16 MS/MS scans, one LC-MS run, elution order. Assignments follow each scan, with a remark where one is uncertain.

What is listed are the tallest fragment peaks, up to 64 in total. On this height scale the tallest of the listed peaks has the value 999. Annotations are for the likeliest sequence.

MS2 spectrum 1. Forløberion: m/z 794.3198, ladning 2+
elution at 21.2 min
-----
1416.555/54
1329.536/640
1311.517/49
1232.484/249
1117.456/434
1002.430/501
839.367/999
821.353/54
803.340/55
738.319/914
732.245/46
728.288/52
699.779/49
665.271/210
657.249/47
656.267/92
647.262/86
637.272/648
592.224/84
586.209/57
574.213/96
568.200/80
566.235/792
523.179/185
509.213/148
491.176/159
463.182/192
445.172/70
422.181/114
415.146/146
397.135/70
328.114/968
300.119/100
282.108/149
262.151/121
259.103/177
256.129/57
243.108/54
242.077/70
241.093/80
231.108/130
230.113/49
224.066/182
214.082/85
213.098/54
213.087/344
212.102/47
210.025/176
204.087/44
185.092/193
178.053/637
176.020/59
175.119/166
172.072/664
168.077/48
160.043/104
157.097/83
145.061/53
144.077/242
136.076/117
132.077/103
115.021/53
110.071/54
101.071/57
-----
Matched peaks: y1 at 175.119 | y2 at 262.151 | y3 at 422.181 | y4 at 509.213 | y5 at 566.235 | y6 at 637.272 | y7 at 738.319 | y8 at 839.367 | y9 at 1002.430 | y10 at 1117.456 | y11 at 1232.484 | y12 at 1329.536 | y12++ at 665.271 | b2 at 172.072 | b3 at 259.103 | b6 at 586.209 | y8-H2O at 821.353 | y12-H2O at 1311.517 | y12-H2O++ at 656.267 | y13-H2O++ at 699.779 | y14-H2O++ at 728.288 | b3-H2O at 241.093 | b6-H2O at 568.200 | a2 at 144.077 | a3 at 231.108 | internal GS at 145.061 | internal SP-CO at 157.097 | internal SP at 185.092 | internal TAG-H2O at 212.102 | internal PD at 213.087 | internal TAG at 230.113 | internal SPD-H2O at 282.108 | internal SPD at 300.119 | internal PDD at 328.114 | internal SPDD at 415.146 | internal PDDY at 491.176 | internal PDDYT at 592.224 | imm Y at 136.076
Peptide call: [Carbamidomethyl]-GGSPDDYTTAGSC[Carbamidomethyl]SR, probability 70%; or none of these, probability 30%

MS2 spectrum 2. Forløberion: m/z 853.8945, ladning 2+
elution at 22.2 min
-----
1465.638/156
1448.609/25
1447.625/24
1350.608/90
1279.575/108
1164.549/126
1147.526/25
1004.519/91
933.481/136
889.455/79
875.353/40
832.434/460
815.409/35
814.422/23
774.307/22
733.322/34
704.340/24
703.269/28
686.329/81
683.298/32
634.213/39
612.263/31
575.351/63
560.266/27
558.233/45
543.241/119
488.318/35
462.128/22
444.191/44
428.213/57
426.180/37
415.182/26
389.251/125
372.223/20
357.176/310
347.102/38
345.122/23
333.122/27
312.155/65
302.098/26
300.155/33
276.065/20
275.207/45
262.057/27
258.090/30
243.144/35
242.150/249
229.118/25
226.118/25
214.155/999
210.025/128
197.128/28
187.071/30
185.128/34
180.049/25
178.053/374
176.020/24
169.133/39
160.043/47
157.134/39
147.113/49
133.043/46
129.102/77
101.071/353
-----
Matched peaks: y1 at 147.113 | y2 at 275.207 | y3 at 389.251 | y4 at 488.318 | y5 at 575.351 | y7 at 832.434 | y8 at 933.481 | y9 at 1004.519 | y10 at 1164.549 | y11 at 1279.575 | y12 at 1350.608 | y13 at 1465.638 | y13++ at 733.322 | b2 at 242.150 | b3 at 357.176 | b4 at 428.213 | b5 at 543.241 | b6 at 703.269 | b7 at 774.307 | b8 at 875.353 | y1-H2O at 129.102 | y3-NH3 at 372.223 | y7-H2O at 814.422 | y7-NH3 at 815.409 | y10-NH3 at 1147.526 | y13-H2O at 1447.625 | y13-NH3 at 1448.609 | a1 at 101.071 | a2 at 214.155 | internal DA at 187.071 | internal LD at 229.118 | internal NK at 243.144 | internal PC[Carbamidomethyl] at 258.090 | internal DC[Carbamidomethyl] at 276.065 | internal LDA at 300.155 | internal DAD at 302.098 | internal C[Carbamidomethyl]AT at 333.122 | internal PC[Carbamidomethyl]S at 345.122 | internal ADC[Carbamidomethyl] at 347.102 | internal LDAD at 415.182 | internal PC[Carbamidomethyl]SV at 444.191 | internal DADC[Carbamidomethyl] at 462.128 | internal PC[Carbamidomethyl]SVN at 558.233 | internal PC[Carbamidomethyl]SVNK at 686.329 | imm C(cam) at 133.043
Peptide call: [Carbamidomethyl]-ALDADC[Carbamidomethyl]ATPC[Carbamidomethyl]SVNKK, probability 65%; or none of these, probability 35%

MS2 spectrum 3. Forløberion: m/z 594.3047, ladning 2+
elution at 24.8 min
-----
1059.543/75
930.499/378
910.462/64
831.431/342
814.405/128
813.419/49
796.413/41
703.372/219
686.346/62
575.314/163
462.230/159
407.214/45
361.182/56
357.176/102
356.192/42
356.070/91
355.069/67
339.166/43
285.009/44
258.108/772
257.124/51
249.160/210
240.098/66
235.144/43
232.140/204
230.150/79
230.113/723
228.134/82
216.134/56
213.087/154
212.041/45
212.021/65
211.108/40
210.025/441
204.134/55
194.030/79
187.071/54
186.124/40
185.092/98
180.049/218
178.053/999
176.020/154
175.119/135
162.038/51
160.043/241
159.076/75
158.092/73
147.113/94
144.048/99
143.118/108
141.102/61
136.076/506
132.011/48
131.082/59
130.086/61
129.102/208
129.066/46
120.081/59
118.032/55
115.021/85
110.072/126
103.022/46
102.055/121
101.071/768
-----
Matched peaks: y1 at 175.119 | y2 at 232.140 | y3 at 361.182 | y4 at 462.230 | y5 at 575.314 | y6 at 703.372 | y7 at 831.431 | y8 at 930.499 | y9 at 1059.543 | b1 at 129.066 | b2 at 258.108 | b3 at 357.176 | y1-NH3 at 158.092 | y6-NH3 at 686.346 | y7-H2O at 813.419 | y7-NH3 at 814.405 | y7-H2O++ at 407.214 | b2-H2O at 240.098 | b3-H2O at 339.166 | a1 at 101.071 | a2 at 230.113 | internal EG-CO at 159.076 | internal EG at 187.071 | internal VQ at 228.134 | internal QQ at 257.124 | internal VQQ at 356.192 | imm E at 102.055
Peptide call: [Carbamidomethyl]-AEVQQLTEGR, probability 75%; or AE[Carbamidomethyl]VQQLTEGR, probability 5%; or none of these, probability 20%
The peaks do not settle the modification site.

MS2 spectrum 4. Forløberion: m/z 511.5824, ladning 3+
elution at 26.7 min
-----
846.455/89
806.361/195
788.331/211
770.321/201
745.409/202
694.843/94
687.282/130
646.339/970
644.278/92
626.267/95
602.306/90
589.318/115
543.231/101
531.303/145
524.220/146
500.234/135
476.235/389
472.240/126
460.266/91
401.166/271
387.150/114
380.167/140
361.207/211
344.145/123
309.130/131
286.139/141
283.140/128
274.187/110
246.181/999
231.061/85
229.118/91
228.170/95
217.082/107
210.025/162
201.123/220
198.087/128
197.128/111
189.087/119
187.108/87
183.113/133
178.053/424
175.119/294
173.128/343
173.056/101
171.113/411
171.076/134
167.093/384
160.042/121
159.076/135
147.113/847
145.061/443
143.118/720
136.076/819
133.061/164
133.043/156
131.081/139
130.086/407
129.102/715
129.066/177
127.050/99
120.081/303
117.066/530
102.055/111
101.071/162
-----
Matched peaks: y1 at 147.113 | y2 at 246.181 | y3 at 361.207 | y4 at 476.235 | y5 at 589.318 | y6 at 646.339 | y7 at 745.409 | y8 at 846.455 | y10++ at 602.306 | y12++ at 694.843 | b2 at 145.061 | b5 at 524.220 | b6 at 687.282 | b6++ at 344.145 | b7 at 788.331 | b12++ at 644.278 | y1-H2O at 129.102 | y1-NH3 at 130.086 | y2-H2O at 228.170 | b2-H2O at 127.050 | b3-H2O at 198.087 | b7-H2O at 770.321 | a2 at 117.066 | internal SA-CO at 131.081 | internal GI-CO at 143.118 | internal SA at 159.076 | internal GI at 171.113 | internal TV-CO at 173.128 | internal TV-H2O at 183.113 | internal TV at 201.123 | internal ID at 229.118 | internal DD at 231.061 | internal GID at 286.139 | internal NH[Carbamidomethyl] at 309.130 | internal ANH[Carbamidomethyl] at 380.167 | internal GIDD at 401.166 | internal ANH[Carbamidomethyl]Y at 543.231 | imm Y at 136.076
Peptide call: GSANH[Carbamidomethyl]YTVGIDDVK, probability 90%
Calculated monoisotopic mass: 1531.7267 Da

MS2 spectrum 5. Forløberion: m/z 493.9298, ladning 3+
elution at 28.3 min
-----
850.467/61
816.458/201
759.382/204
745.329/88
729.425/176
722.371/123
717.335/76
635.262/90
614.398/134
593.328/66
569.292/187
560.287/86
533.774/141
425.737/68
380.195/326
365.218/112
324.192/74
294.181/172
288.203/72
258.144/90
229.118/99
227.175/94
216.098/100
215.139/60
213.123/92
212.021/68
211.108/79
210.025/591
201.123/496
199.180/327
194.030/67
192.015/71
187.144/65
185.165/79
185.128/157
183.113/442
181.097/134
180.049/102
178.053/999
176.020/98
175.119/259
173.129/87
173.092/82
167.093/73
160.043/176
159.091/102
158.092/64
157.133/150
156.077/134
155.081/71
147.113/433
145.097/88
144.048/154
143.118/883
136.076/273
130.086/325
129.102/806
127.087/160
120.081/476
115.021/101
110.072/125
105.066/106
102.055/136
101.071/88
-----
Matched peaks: y1 at 147.113 | y2 at 294.181 | y3 at 365.218 | y3++ at 183.113 | y5 at 593.328 | y6 at 722.371 | y7 at 850.467 | y7++ at 425.737 | y9++ at 533.774 | y10++ at 569.292 | b2 at 229.118 | y1-H2O at 129.102 | y1-NH3 at 130.086 | y10-H2O++ at 560.287 | b2-H2O at 211.108 | b3-H2O at 324.192 | a1 at 102.055 | a2 at 201.123 | imm F at 120.081
Peptide call: EVIATDKEEVAFK selected as M+1, probability 99%
Calculated monoisotopic mass: 1477.7664 Da

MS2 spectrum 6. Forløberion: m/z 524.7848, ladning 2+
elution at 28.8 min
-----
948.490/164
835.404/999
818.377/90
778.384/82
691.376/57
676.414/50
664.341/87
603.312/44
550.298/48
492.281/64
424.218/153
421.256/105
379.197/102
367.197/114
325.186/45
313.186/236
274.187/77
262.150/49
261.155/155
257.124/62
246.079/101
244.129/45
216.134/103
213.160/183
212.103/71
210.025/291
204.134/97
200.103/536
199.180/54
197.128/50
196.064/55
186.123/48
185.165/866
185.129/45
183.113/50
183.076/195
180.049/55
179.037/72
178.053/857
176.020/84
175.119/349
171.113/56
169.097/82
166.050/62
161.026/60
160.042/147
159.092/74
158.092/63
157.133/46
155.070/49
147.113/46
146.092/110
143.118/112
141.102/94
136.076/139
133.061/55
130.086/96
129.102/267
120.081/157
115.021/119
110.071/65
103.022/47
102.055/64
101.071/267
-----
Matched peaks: y1 at 175.119 | y2 at 274.187 | y3 at 421.256 | y4 at 550.298 | y5 at 664.341 | y6 at 778.384 | y7 at 835.404 | y8 at 948.490 | b2 at 213.160 | y1-NH3 at 158.092 | y7-NH3 at 818.377 | b4-NH3 at 367.197 | a2 at 185.165 | imm E at 102.055 | imm F at 120.081
Peptide call: VLGNNEFVR selected as M+1, probability 99%
Calculated monoisotopic mass: 1046.5509 Da

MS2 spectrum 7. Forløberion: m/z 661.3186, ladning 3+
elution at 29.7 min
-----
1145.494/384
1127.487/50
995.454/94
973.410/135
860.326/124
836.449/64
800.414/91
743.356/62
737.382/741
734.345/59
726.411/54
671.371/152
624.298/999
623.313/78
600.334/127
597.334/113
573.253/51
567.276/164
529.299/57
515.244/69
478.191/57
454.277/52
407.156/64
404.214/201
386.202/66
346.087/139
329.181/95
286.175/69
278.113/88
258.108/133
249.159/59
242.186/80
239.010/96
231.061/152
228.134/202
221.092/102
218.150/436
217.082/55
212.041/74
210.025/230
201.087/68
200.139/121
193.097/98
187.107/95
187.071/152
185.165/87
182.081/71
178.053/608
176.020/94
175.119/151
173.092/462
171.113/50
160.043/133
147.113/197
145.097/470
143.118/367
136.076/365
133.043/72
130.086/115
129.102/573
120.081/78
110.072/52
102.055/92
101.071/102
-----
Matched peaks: y1 at 147.113 | y2 at 218.150 | y4 at 404.214 | y5 at 567.276 | y6 at 624.298 | y7 at 737.382 | y8 at 836.449 | b2 at 173.092 | b3 at 286.175 | b5 at 529.299 | b6 at 600.334 | b7 at 671.371 | b8 at 800.414 | b11 at 1145.494 | b11++ at 573.253 | y1-H2O at 129.102 | y1-NH3 at 130.086 | y2-H2O at 200.139 | y3-H2O at 329.181 | y4-H2O at 386.202 | b11-H2O at 1127.487 | a2 at 145.097 | internal IG-CO at 143.118 | internal IG at 171.113 | internal DA at 187.071 | internal GY-CO at 193.097 | internal AE at 201.087 | internal GY at 221.092 | internal DD at 231.061 | internal IK at 242.186 | internal DAA at 258.108 | internal GYG at 278.113 | internal DDD at 346.087 | internal GYGE at 407.156 | imm E at 102.055 | imm Y at 136.076
Peptide call: TAIKDAAEDDDVIGYGEAK selected as M+1, probability 99%
Calculated monoisotopic mass: 1979.9324 Da

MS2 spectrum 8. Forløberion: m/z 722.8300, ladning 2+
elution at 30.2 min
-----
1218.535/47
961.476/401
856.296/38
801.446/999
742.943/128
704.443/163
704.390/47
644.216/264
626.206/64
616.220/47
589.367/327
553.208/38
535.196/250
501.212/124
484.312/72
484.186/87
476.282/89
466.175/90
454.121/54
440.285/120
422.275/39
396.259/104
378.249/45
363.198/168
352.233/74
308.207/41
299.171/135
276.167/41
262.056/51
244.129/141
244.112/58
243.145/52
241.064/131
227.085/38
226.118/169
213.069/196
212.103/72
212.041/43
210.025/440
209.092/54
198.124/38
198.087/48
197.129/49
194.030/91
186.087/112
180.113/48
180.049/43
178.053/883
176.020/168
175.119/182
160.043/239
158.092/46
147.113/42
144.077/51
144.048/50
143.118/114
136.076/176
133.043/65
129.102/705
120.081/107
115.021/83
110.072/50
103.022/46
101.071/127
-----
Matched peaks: y1 at 175.119 | y2 at 276.167 | y3 at 363.198 | y4 at 476.282 | y5 at 589.367 | y6 at 704.390 | y7 at 801.446 | y8 at 961.476 | b2 at 241.064 | b4 at 484.186 | b5 at 644.216 | b7 at 856.296 | y1-NH3 at 158.092 | b4-H2O at 466.175 | b5-H2O at 626.206 | a2 at 213.069 | a5 at 616.220 | internal PDKC[Carbamidomethyl] at 501.212 | imm C(cam) at 133.043
Peptide call: C[Pyro-carbamidomethyl]PDKC[Carbamidomethyl]PDLISTR, probability 75%; or none of these, probability 25%

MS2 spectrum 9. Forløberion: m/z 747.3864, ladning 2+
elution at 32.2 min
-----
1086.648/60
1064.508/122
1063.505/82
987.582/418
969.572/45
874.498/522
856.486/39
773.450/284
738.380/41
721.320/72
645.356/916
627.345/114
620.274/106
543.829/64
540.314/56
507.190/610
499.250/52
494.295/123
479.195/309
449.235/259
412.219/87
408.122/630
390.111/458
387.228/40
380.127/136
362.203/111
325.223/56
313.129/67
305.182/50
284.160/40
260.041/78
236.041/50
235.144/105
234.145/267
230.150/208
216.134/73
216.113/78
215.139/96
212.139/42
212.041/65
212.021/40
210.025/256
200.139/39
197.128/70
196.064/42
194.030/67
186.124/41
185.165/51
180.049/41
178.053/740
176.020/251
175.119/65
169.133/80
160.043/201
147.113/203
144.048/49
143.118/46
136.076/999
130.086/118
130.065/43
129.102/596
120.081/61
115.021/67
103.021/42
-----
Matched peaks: y1 at 147.113 | y2 at 234.145 | y3 at 305.182 | y4 at 362.203 | y5 at 449.235 | y7 at 645.356 | y8 at 773.450 | y8++ at 387.228 | y9 at 874.498 | y10 at 987.582 | y10++ at 494.295 | y11 at 1086.648 | y11++ at 543.829 | b3 at 408.122 | b4 at 507.190 | b5 at 620.274 | b6 at 721.320 | y1-H2O at 129.102 | y1-NH3 at 130.086 | y2-H2O at 216.134 | y7-H2O at 627.345 | y9-H2O at 856.486 | y10-H2O at 969.572 | b3-H2O at 390.111 | a3 at 380.127 | a4 at 479.195 | precursor-H2O++ at 738.380 | internal PV-CO at 169.133 | internal PV at 197.128 | internal TK-H2O at 212.139 | internal LT at 215.139 | internal TK at 230.150 | internal PVS at 284.160 | internal KPV at 325.223 | internal PVSGA at 412.219 | internal PVSGAS at 499.250 | imm Y at 136.076
Peptide call: C[Pyro-carbamidomethyl]TYVLTKPVSGASK, probability 70%; or none of these, probability 30%

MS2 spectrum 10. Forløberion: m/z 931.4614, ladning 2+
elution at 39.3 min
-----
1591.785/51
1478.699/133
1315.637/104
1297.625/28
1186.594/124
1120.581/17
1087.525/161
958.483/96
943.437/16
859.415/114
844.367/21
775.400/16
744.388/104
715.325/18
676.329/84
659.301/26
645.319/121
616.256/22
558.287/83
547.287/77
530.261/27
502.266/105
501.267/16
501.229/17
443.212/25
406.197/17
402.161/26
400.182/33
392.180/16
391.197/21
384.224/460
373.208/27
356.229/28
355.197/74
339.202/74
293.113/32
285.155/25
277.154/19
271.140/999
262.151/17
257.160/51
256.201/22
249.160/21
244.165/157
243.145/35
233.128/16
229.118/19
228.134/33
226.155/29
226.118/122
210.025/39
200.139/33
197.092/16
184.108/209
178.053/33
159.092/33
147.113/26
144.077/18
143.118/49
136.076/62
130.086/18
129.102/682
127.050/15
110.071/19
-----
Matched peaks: y1 at 147.113 | y2 at 244.165 | y3 at 373.208 | y4 at 501.267 | y5 at 558.287 | y6 at 645.319 | y7 at 744.388 | y8 at 859.415 | y9 at 958.483 | y10 at 1087.525 | y11 at 1186.594 | y12 at 1315.637 | y13 at 1478.699 | y14 at 1591.785 | b2 at 271.140 | b3 at 384.224 | b4 at 547.287 | b5 at 676.329 | b6 at 775.400 | y1-NH3 at 130.086 | y2-H2O at 226.155 | y3-H2O at 355.197 | y12-H2O at 1297.625 | b4-NH3 at 530.261 | b5-NH3 at 659.301 | a1 at 129.102 | a2 at 243.145 | a3 at 356.229 | internal NL-CO at 200.139 | internal NL at 228.134 | internal EV at 229.118 | internal LY-CO at 249.160 | internal LY at 277.154 | internal YE at 293.113 | internal NLY at 391.197 | internal YEV at 392.180 | internal SGQE at 402.161 | internal LYE at 406.197 | internal VEVD at 443.212 | imm Y at 136.076
Peptide call: [Carbamidomethyl]-VNLYEVEVDVSGQEPK, probability 65%; or none of these, probability 35%

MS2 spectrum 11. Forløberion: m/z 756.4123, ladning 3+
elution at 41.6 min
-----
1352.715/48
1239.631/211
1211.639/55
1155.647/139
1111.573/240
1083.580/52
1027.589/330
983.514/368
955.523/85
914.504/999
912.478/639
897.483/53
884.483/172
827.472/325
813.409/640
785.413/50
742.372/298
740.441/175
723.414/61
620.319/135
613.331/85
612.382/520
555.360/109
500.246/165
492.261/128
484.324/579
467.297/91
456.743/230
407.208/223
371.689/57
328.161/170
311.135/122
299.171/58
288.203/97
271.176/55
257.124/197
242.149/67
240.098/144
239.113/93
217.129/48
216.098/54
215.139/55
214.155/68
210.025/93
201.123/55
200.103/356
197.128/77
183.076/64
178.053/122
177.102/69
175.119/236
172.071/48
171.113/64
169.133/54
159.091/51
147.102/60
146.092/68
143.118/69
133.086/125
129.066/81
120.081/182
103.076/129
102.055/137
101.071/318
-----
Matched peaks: y1 at 175.119 | y2 at 288.203 | y4 at 484.324 | y5 at 555.360 | y6 at 612.382 | y7 at 740.441 | y8 at 827.472 | y9 at 914.504 | y10 at 1027.589 | y11 at 1155.647 | b4 at 500.246 | b5 at 613.331 | b6 at 742.372 | b6++ at 371.689 | b7 at 813.409 | b7++ at 407.208 | b8 at 912.478 | b8++ at 456.743 | b9 at 983.514 | b9++ at 492.261 | b10 at 1111.573 | b11 at 1239.631 | b11++ at 620.319 | b12 at 1352.715 | y2-NH3 at 271.176 | y4-NH3 at 467.297 | y7-NH3 at 723.414 | y9-NH3 at 897.483 | b2-NH3++ at 120.081 | a7 at 785.413 | a8 at 884.483 | a9 at 955.523 | a10 at 1083.580 | a11 at 1211.639 | internal GA at 129.066 | internal AV-CO at 143.118 | internal PV-CO at 169.133 | internal AV at 171.113 | internal PV at 197.128 | internal AQ at 200.103 | internal IS at 201.123 | internal QI-CO at 214.155 | internal SQ at 216.098 | internal QI at 242.149 | internal QQ at 257.124 | internal VAQ at 299.171 | internal AQQ at 328.161 | imm Q at 101.071 | imm E at 102.055
Peptide call: RVEDIEAVAQQISSQGAPVLR selected as M+1, probability 99%
Calculated monoisotopic mass: 2265.2077 Da

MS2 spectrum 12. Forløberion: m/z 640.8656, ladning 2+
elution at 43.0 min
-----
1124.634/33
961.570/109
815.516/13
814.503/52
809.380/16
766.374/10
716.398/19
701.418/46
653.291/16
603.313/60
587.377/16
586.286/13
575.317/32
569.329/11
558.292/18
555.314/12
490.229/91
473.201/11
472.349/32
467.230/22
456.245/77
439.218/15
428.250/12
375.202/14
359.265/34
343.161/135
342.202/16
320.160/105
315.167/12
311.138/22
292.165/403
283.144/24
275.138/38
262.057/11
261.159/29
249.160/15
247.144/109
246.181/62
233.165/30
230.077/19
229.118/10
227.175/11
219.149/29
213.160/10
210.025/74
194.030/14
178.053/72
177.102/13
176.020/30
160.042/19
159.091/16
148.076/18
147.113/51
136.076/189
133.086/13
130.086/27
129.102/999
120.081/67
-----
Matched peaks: y1 at 147.113 | y2 at 246.181 | y3 at 359.265 | y4 at 472.349 | y5 at 587.377 | y6 at 701.418 | y7 at 814.503 | y8 at 961.570 | y9 at 1124.634 | b2 at 320.160 | b3 at 467.230 | b6 at 809.380 | y1-NH3 at 130.086 | a1 at 129.102 | a2 at 292.165 | internal IV at 213.160 | internal LI at 227.175 | internal DL at 229.118 | internal ND at 230.077 | internal FI-CO at 233.165 | internal FI at 261.159 | internal YF-CO at 283.144 | internal YF at 311.138 | internal DLI at 342.202 | internal IND at 343.161 | internal FIN at 375.202 | internal INDL at 456.245 | internal FIND at 490.229 | imm F at 120.081 | imm Y at 136.076
Peptide call: [Carbamidomethyl]-VYFINDLIVK, probability 90%
Calculated monoisotopic mass: 1279.7176 Da | Organism: Macrostomum lignano

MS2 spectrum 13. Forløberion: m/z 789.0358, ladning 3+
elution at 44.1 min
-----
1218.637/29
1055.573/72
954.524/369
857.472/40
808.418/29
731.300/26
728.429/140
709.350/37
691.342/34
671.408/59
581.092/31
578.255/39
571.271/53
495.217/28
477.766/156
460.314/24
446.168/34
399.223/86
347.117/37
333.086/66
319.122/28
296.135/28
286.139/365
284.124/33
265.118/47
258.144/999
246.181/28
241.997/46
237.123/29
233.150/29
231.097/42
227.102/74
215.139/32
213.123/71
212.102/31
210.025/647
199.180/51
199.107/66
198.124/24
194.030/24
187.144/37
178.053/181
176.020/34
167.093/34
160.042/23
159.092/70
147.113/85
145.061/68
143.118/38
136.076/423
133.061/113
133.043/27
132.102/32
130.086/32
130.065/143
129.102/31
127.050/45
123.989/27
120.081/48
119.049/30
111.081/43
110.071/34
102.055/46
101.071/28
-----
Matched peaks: y1 at 147.113 | y2 at 246.181 | y4 at 460.314 | y6 at 671.408 | y7 at 728.429 | y8 at 857.472 | y9 at 954.524 | y9++ at 477.766 | y10 at 1055.573 | y11 at 1218.637 | b2 at 286.139 | b3 at 399.223 | b5 at 571.271 | b6 at 731.300 | y1-H2O at 129.102 | y1-NH3 at 130.086 | a1 at 145.061 | a2 at 258.144 | internal TL-CO at 187.144 | internal TP at 199.107 | internal PN at 212.102 | internal TL at 215.139 | internal PE at 227.102 | internal TE at 231.097 | internal YT-CO at 237.123 | internal YT at 265.118 | internal PEG at 284.124 | internal C[Carbamidomethyl]W-CO at 319.122 | internal GDC[Carbamidomethyl] at 333.086 | internal C[Carbamidomethyl]W at 347.117 | internal LGDC[Carbamidomethyl] at 446.168 | internal PEGPN at 495.217 | imm E at 102.055 | imm C(cam) at 133.043 | imm Y at 136.076 | imm W at 159.092
Peptide call: [Carbamidomethyl]-DILGDC[Carbamidomethyl]WTEYTPEGPNTLVK, probability 65%; or D[Carbamidomethyl]ILGDC[Carbamidomethyl]WTEYTPEGPNTLVK, probability 5%; or none of these, probability 30%
The peaks do not settle the modification site.

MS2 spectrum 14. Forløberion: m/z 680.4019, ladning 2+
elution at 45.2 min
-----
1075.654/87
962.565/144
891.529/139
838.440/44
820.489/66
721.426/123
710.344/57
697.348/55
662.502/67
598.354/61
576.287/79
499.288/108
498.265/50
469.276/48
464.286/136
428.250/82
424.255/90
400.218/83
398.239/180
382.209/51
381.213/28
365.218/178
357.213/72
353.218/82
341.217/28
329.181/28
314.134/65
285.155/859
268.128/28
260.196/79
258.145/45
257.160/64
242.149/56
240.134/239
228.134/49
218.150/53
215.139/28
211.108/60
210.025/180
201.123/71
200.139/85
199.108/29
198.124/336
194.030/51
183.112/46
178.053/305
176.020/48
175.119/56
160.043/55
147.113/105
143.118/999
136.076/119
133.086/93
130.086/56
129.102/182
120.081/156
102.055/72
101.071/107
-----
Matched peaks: y1 at 147.113 | y2 at 218.150 | y3 at 365.218 | y4 at 464.286 | y7 at 721.426 | y8 at 820.489 | y9 at 891.529 | y10 at 962.565 | y11 at 1075.654 | b2 at 285.155 | b3 at 398.239 | b4 at 469.276 | y1-H2O at 129.102 | y1-NH3 at 130.086 | y2-H2O at 200.139 | y2-NH3 at 201.123 | b2-NH3 at 268.128 | b3-NH3 at 381.213 | a1 at 143.118 | a2 at 257.160 | internal NI at 228.134 | internal AVS-H2O at 240.134 | internal AAV at 242.149 | internal AVS at 258.145 | internal AAVS at 329.181 | internal VSAV at 357.213 | imm F at 120.081
Peptide call: [Carbamidomethyl]-LNIAAVSAVVFAK, probability 60%; or none of these, probability 40%

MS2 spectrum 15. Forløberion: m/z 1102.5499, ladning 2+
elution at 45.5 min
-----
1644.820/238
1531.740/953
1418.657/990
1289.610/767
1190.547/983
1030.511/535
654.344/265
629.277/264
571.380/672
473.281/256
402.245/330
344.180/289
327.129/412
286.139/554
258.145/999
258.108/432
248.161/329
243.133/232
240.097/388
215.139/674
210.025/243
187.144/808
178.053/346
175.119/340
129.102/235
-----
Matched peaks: y1 at 175.119 | y3 at 402.245 | y4 at 473.281 | y9 at 1030.511 | y10 at 1190.547 | y11 at 1289.610 | y12 at 1418.657 | y13 at 1531.740 | y14 at 1644.820 | b2 at 215.139 | b3 at 344.180 | b6-H2O at 654.344 | a2 at 187.144 | internal EQ-H2O at 240.097 | internal IE at 243.133 | internal EQ at 258.108
Peptide call: TIEQSLLEVC[Carbamidomethyl]GEEELANLR selected as M+1, probability 99%
Calculated monoisotopic mass: 2202.0838 Da

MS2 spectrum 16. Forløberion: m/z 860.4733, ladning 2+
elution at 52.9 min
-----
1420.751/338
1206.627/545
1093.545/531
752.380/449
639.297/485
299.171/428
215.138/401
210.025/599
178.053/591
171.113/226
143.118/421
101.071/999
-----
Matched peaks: y5 at 639.297 | y6 at 752.380 | y9 at 1093.545 | y10 at 1206.627 | y12 at 1420.751 | b2 at 171.113 | b3 at 299.171 | a2 at 143.118 | internal TL at 215.138 | imm Q at 101.071
Peptide call: VAQTLLNNILDEFTK selected as M+1, probability 90%
Calculated monoisotopic mass: 1717.9251 Da

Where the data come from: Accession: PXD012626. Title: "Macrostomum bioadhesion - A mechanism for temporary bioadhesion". Sampled organism(s): Macrostomum lignano. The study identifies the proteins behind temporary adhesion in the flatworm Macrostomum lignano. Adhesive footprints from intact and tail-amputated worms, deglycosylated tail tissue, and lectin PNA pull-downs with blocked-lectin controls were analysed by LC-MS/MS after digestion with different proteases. Conditions of this sample: strain: DV1; material: adhesive footprints. The proteins were cleaved with trypsin. The spectra come from Q Exactive, and fragmentation was by HCD.